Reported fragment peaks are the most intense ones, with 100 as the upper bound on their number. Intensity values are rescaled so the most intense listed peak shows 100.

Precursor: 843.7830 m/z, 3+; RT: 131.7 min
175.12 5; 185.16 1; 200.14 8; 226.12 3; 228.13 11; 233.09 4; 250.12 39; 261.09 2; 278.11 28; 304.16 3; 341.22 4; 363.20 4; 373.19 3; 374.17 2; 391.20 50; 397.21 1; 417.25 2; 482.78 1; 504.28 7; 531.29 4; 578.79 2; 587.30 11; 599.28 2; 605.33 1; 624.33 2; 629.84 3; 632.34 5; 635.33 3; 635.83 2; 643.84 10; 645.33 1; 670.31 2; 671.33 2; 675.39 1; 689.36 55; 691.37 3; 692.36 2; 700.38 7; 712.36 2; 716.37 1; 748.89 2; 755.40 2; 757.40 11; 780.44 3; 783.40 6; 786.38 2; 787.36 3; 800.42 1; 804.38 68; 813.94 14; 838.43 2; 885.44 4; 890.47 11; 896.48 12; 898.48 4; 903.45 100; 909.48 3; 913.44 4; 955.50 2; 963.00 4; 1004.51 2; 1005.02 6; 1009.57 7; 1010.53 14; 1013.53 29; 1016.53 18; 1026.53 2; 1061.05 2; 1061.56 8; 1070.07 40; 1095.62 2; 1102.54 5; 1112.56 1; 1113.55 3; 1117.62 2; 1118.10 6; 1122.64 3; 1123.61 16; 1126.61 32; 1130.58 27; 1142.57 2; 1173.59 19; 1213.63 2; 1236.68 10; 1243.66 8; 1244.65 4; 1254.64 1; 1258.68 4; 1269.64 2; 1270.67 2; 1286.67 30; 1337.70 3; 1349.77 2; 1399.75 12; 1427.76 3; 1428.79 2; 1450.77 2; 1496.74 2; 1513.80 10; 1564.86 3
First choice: NYLITERPDAILNIVDGTNLER - confident, 99%
Error: +1.5 ppm | Cleavages seen: 19 of 21 | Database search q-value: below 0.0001 | Neutral mass: 2528.327 Da
Labelled peaks: 175.12 is y1 | 200.14 is int LN-CO | 228.13 is int LN | 250.12 is a2 | 261.09 is b2-NH3 | 278.11 is b2 | 304.16 is y2 | 341.22 is int ILN | 363.20 is a3 | 373.19 is b3-H2O | 374.17 is b3-NH3 | 391.20 is b3 | 397.21 is int PDAI | 417.25 is y3 | 504.28 is b4 | 531.29 is y4 | 578.79 is b10-NH3^2 | 587.30 is b10^2 | 605.33 is b5 | 624.33 is int PDAILN | 632.34 is y5 | 635.33 is b11-NH3^2 | 643.84 is b11^2 | 689.36 is y6 | 691.37 is b12-H2O^2 | 700.38 is b12^2 | 748.89 is b13-NH3^2 | 757.40 is b13^2 | 786.38 is y7-H2O | 787.36 is y7-NH3 | 804.38 is y7 | 813.94 is b14^2 | 885.44 is y8-H2O | 890.47 is b7 | 898.48 is y16^2 | 903.45 is y8 | 963.00 is y17^2 | 1005.02 is y18-NH3^2 | 1013.53 is y18^2 | 1016.53 is y9 | 1061.56 is y19-NH3^2 | 1070.07 is y19^2 | 1102.54 is b9 | 1112.56 is y10-H2O | 1113.55 is y10-NH3 | 1117.62 is y20-H2O^2 | 1118.10 is y20-NH3^2 | 1126.61 is y20^2 | 1130.58 is y10 | 1173.59 is b10 | 1243.66 is y11 | 1258.68 is a11 | 1269.64 is b11-NH3 | 1286.67 is b11 | 1399.75 is b12 | 1513.80 is b13

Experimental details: Sample conditions: material: cell lysate; treatment: vehicle (DMSO); time: 4 h. Cleavage enzyme: trypsin. Acquisition instrument: Orbitrap Fusion.